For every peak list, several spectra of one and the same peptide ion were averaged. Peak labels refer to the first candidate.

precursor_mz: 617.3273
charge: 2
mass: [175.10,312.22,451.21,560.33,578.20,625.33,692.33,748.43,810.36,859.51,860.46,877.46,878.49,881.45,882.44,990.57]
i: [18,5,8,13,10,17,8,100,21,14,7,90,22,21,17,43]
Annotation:
| m/z | ion |
|---|---|
| 175.10 | y1 |
| 748.43 | y6 |
| 859.51 | y7-H2O |
| 877.46 | y7 |
| 878.49 | y7 isotope |
| 990.57 | y8 |
Ranking:
1. ENLEAIEFLR (90%)
Calculated mass: 1232.6401 Da
Bonds covered: 4 of 9
Residues the ladder does not order: E1-N2, A5-L9

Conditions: The sample was taken from Escherichia coli. Peptides were fragmented with HCD. Fragment tolerance: 0.5 m/z.